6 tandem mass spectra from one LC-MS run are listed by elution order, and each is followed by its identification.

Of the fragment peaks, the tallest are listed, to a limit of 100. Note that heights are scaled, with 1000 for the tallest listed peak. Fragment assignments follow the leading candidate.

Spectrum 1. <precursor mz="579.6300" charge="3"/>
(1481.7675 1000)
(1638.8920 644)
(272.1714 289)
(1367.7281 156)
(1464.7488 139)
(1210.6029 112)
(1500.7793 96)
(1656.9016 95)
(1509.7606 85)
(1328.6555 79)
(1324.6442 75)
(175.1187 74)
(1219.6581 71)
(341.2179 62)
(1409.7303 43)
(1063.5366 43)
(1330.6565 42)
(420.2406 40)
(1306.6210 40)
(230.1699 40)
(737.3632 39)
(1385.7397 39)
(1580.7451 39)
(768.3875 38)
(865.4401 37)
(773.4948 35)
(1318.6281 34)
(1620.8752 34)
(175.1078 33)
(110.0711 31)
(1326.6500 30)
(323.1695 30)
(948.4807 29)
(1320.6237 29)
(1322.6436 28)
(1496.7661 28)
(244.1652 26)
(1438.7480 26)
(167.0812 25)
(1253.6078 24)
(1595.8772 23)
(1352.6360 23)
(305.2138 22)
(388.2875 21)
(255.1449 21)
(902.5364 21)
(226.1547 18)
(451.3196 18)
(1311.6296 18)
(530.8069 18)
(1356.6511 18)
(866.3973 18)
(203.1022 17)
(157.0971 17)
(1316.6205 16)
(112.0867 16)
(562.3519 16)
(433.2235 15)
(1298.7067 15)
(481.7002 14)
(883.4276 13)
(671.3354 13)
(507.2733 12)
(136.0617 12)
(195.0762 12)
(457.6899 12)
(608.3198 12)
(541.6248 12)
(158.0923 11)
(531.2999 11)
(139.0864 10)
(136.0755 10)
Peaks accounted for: y1 = 175.1187, y2 = 272.1714, b1 = 420.2406, b2 = 507.2733, b3 = 608.3198, b4 = 737.3632, b5 = 866.3973, b6 = 1298.7067, y1-NH3 = 158.0923, y2-NH3 = 255.1449, y4-H3PO4 = 773.4948, y5-H3PO4 = 902.5364, y8-H3PO4 = 1219.6581, b7-H3PO4 = 1367.7281, imm(R-NH3) = 112.0867, tag ion = 305.2138
Peptide candidates:
1) (tmtpro)-DSTEEK(tmtpro)S(ph)PR | firm
Mass error: +2.5 ppm
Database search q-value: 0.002

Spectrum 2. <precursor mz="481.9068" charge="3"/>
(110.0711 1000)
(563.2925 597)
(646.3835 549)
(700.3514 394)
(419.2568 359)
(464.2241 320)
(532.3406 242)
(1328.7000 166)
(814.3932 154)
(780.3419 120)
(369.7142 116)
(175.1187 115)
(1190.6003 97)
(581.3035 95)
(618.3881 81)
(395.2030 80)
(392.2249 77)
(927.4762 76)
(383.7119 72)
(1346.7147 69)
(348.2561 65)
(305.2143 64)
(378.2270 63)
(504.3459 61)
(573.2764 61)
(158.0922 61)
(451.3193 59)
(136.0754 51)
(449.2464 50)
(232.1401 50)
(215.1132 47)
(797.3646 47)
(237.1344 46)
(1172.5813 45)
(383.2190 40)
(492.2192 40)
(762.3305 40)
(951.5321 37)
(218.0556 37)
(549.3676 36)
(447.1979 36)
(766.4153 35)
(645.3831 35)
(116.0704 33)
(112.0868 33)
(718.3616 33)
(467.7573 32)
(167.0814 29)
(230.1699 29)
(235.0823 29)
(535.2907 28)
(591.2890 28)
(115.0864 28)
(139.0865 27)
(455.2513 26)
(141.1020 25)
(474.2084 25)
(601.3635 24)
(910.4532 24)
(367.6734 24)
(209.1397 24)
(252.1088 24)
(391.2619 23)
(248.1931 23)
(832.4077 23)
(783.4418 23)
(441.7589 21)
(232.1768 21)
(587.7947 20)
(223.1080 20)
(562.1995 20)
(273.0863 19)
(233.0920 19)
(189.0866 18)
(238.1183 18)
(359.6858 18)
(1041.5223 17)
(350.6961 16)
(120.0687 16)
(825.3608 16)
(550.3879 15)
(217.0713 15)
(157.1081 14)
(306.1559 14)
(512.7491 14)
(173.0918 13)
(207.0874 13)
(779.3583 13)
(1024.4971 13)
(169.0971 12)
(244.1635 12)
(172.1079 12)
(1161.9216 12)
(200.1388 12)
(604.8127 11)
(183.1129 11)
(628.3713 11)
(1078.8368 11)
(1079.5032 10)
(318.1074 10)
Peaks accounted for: y1 = 175.1187, y2 = 232.1401, y3 = 395.2030, y4 = 562.1995, b1 = 419.2568, b2 = 532.3406, b3 = 646.3835, b4 = 783.4418, b4++ = 392.2249, b5++ = 441.7589, y1-H2O = 157.1081, y1-NH3 = 158.0922, y2-NH3 = 215.1132, y4-H3PO4 = 464.2241, y5-H3PO4 = 563.2925, y6-H3PO4 = 700.3514, y7-H3PO4 = 814.3932, y8-H3PO4 = 927.4762, b3-H2O = 628.3713, b4-NH3 = 766.4153, b4-H2O++ = 383.2190, b4-NH3++ = 383.7119, b6-H3PO4 = 951.5321, a1 = 391.2619, a2 = 504.3459, a3 = 618.3881, prec-H3PO4+++ = 449.2464, internal-HV-CO = 209.1397, internal-HV = 237.1344, internal-NH = 252.1088, imm(H) = 110.0711, imm(R-NH3) = 112.0868, imm(Y) = 136.0754, tag ion = 305.2143
Peptide candidates:
1) (tmtpro)-NLNHVS(ph)YGR | firm
Mass error: -0.4 ppm
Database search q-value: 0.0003

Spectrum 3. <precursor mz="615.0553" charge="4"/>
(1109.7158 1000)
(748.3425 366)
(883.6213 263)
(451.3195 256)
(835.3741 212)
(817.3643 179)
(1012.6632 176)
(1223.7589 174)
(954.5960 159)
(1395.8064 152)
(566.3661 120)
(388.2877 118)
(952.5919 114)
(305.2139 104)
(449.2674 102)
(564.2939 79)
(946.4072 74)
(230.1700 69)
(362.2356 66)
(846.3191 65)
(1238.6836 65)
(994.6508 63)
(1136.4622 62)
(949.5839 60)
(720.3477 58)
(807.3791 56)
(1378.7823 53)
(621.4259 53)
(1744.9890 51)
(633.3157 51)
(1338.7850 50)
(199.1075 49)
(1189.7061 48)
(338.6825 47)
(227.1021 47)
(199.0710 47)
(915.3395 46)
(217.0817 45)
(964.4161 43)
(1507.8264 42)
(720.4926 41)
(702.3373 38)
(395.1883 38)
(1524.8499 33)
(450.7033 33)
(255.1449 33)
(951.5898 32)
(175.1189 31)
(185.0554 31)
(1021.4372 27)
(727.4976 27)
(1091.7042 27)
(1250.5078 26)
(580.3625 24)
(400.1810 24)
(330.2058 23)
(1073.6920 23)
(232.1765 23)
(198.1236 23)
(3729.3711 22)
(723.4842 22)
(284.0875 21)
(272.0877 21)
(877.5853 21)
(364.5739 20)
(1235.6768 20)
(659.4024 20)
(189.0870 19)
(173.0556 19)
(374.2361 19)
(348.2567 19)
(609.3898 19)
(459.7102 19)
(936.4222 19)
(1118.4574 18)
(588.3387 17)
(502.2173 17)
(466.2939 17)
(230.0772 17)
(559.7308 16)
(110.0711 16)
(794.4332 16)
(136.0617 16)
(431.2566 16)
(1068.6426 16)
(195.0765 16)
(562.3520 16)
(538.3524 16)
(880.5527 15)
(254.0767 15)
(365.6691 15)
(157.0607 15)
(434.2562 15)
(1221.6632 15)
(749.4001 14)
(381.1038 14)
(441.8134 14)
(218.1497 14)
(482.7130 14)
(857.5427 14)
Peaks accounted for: y1 = 451.3195, y2 = 883.6213, y3 = 1012.6632, y4 = 1109.7158, y5 = 1223.7589, y6 = 1338.7850, y7 = 1395.8064, y8 = 1524.8499, b1 = 362.2356, b2 = 449.2674, b3 = 564.2939, b5 = 846.3191, y3-H2O = 994.6508, y4-H2O = 1091.7042, y7-NH3 = 1378.7823, y8-NH3 = 1507.8264, b2-H2O = 431.2566, b4-H3PO4 = 633.3157, b5-H3PO4 = 748.3425, b6-H3PO4 = 835.3741, b6-H2O = 915.3395, b7-H3PO4 = 964.4161, b8-H3PO4 = 1021.4372, b9-H3PO4 = 1136.4622, b10-H3PO4 = 1250.5078, internal-GD = 173.0556, internal-SE-CO = 189.0870, internal-SE-H2O = 199.0710, internal-PE-CO = 199.1075, internal-SE = 217.0817, internal-PE = 227.1021, internal-DN = 230.0772, internal-EK(tmtpro) = 562.3520, internal-PEK(tmtpro) = 659.4024, tag ion = 305.2139
Peptide candidates:
1) (tmtpro)-GSDS(ph)DSEGDNPEK(tmtpro)K(tmtpro) | firm
Mass error: +1.3 ppm
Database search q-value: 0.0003

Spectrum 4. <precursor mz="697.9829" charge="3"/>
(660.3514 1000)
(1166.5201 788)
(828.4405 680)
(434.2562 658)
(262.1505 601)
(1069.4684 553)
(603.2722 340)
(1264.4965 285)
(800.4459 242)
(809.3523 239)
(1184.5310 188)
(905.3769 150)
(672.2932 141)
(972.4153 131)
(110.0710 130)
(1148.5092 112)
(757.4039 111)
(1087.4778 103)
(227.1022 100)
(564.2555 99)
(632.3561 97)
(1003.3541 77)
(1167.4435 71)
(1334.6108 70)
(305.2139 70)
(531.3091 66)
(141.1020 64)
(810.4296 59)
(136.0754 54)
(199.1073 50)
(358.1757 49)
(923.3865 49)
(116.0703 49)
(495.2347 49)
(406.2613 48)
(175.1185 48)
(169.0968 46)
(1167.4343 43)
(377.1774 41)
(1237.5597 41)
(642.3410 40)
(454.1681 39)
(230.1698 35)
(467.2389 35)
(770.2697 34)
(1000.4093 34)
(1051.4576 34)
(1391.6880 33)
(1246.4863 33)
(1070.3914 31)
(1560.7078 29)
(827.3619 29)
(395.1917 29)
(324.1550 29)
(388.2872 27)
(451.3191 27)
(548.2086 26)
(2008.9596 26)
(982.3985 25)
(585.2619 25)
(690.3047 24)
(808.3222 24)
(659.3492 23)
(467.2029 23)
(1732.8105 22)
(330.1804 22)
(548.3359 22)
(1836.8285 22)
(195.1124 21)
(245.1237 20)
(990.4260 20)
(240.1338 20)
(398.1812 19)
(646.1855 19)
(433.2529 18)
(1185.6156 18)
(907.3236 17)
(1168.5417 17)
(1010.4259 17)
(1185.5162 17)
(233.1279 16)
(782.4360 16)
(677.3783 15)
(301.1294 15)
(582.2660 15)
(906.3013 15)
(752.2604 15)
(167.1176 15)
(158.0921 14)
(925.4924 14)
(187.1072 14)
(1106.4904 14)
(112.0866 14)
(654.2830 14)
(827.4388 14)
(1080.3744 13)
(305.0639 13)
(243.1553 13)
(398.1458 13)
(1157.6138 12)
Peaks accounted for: y1 = 175.1185, y2 = 262.1505, y3 = 377.1774, y5 = 603.2722, y6 = 770.2697, y7 = 907.3236, y7++ = 454.1681, y8 = 1070.3914, y9 = 1167.4435, y10 = 1264.4965, b1 = 434.2562, b2 = 531.3091, b3 = 660.3514, b4 = 757.4039, b5 = 828.4405, b6 = 925.4924, b8 = 1185.6156, y1-NH3 = 158.0921, y2-NH3 = 245.1237, y5-H2O = 585.2619, y6-H3PO4 = 672.2932, y6-H2O = 752.2604, y7-H3PO4 = 809.3523, y8-H3PO4 = 972.4153, y9-H3PO4 = 1069.4684, y10-H3PO4 = 1166.5201, y10-H2O = 1246.4863, y11-H3PO4 = 1237.5597, y12-H3PO4 = 1334.6108, y14-H3PO4 = 1560.7078, b3-H2O = 642.3410, b5-H2O = 810.4296, b10-H3PO4 = 1391.6880, b13-H3PO4 = 1732.8105, a1 = 406.2613, a3 = 632.3561, a5 = 800.4459, a8 = 1157.6138, internal-PA-CO = 141.1020, internal-PP-CO = 167.1176, internal-PA = 169.0968, internal-PP = 195.1124, internal-PE-CO = 199.1073, internal-PE = 227.1022, internal-YH = 301.1294, internal-HS(ph) = 305.0639, internal-PEP = 324.1550, internal-PPY = 358.1757, internal-PEPA = 395.1917, internal-PYH = 398.1812, internal-PPYH = 495.2347, imm(H) = 110.0710, imm(R-NH3) = 112.0866, imm(Y) = 136.0754, tag ion = 305.2139
Peptide candidates:
1) (tmtpro)-EPEPAPPYHS(ph)PEDSR | firm
Mass error: -0.1 ppm
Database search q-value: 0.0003

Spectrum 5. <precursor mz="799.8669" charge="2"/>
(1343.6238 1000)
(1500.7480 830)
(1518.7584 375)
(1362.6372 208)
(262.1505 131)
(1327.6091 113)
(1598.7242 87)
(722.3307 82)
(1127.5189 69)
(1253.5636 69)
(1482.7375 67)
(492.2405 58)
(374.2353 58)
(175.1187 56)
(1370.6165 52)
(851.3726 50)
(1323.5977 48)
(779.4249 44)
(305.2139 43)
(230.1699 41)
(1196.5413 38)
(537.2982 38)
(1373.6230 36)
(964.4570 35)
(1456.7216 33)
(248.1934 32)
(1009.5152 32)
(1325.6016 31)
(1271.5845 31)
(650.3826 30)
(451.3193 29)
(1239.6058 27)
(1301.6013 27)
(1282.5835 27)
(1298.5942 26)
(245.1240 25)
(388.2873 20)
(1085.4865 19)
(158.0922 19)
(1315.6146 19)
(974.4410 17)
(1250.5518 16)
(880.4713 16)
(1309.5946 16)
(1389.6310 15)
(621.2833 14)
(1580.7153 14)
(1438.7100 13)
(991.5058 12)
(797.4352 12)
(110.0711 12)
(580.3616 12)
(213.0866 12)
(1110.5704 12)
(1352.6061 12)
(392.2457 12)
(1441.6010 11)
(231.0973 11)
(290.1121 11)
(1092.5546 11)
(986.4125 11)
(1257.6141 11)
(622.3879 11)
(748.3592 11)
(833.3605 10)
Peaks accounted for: y1 = 175.1187, y2 = 262.1505, y4 = 492.2405, y5 = 621.2833, y6 = 722.3307, y7 = 851.3726, y8 = 964.4570, y9 = 1127.5189, b3 = 748.3592, y1-NH3 = 158.0922, y2-NH3 = 245.1240, y7-H2O = 833.3605, b2-H3PO4 = 537.2982, b3-H3PO4 = 650.3826, b4-H3PO4 = 779.4249, b5-H3PO4 = 880.4713, b6-H3PO4 = 1009.5152, b7-H3PO4 = 1110.5704, b8-H3PO4 = 1239.6058, prec = 1598.7242, tag ion = 305.2139
Peptide candidates:
1) (tmtpro)-S(ph)YIETETESR | firm
Mass error: -0.3 ppm
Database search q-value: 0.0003

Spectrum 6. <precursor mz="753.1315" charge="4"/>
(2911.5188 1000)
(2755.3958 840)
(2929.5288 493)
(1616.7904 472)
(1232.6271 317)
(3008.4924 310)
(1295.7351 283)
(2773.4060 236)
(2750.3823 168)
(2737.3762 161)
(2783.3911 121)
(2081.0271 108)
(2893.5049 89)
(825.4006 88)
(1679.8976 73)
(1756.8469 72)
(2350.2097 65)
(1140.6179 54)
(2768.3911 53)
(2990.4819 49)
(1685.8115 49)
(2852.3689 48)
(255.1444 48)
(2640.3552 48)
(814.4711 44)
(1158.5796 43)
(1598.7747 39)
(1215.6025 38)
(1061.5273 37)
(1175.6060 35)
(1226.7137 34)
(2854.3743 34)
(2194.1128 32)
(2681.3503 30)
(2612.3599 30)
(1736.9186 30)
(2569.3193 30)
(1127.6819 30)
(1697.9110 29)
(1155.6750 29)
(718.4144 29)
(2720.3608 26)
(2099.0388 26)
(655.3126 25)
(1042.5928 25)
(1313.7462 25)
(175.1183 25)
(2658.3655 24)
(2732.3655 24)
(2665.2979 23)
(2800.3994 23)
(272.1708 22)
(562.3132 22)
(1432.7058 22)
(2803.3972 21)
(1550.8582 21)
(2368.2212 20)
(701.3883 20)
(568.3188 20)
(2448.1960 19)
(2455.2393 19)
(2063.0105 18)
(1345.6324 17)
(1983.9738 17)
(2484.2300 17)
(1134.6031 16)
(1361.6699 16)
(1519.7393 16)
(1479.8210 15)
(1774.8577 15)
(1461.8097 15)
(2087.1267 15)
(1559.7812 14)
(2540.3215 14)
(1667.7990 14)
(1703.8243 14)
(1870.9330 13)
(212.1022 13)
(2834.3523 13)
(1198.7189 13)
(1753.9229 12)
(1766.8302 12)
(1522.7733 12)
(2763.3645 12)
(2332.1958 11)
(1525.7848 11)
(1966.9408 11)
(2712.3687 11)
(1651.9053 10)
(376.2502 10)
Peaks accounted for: y1 = 175.1183, y2 = 272.1708, y6 = 568.3188, y8 = 825.4006, y11 = 1175.6060, y12 = 1232.6271, y13 = 1361.6699, y14 = 1432.7058, y15 = 1519.7393, y16 = 1616.7904, y23 = 2448.1960, b1 = 376.2502, b3 = 562.3132, b4 = 718.4144, b7 = 1042.5928, b8 = 1155.6750, b9 = 1226.7137, y2-NH3 = 255.1444, y10-NH3 = 1061.5273, y11-NH3 = 1158.5796, y12-NH3 = 1215.6025, y16-H2O = 1598.7747, y17-H3PO4 = 1685.8115, y18-H3PO4 = 1756.8469, y20-H3PO4 = 1983.9738, y21-H3PO4 = 2081.0271, y22-H3PO4 = 2194.1128, y23-H3PO4 = 2350.2097, b4-NH3 = 701.3883, b5-NH3 = 814.4711, b10-H3PO4 = 1295.7351, b12-H3PO4 = 1479.8210, b12-H2O = 1559.7812, b13-H3PO4 = 1550.8582, b14-H3PO4 = 1679.8976, b15-H3PO4 = 1736.9186, b18-H3PO4 = 2087.1267, b23-H3PO4 = 2569.3193, b24-H3PO4 = 2640.3552, a8 = 1127.6819, a9 = 1198.7189
Peptide candidates:
1) (tmtpro)-AADRLPNLAS(ph)PSAEGPPRPC(cam)PGAAPR | good
Mass error: -0.2 ppm
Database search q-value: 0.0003

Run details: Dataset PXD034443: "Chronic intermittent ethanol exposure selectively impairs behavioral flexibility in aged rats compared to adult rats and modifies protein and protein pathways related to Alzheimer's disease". Species of origin: Rattus norvegicus. The sample: material: hippocampus; time: young adult (8 weeks old at start); extract: phosphopeptide enrichment; tmt mix: ethanol gavage and water gavage rats; fraction: 3. The proteins were cleaved with trypsin. The mass spectrometer was Q Exactive HF.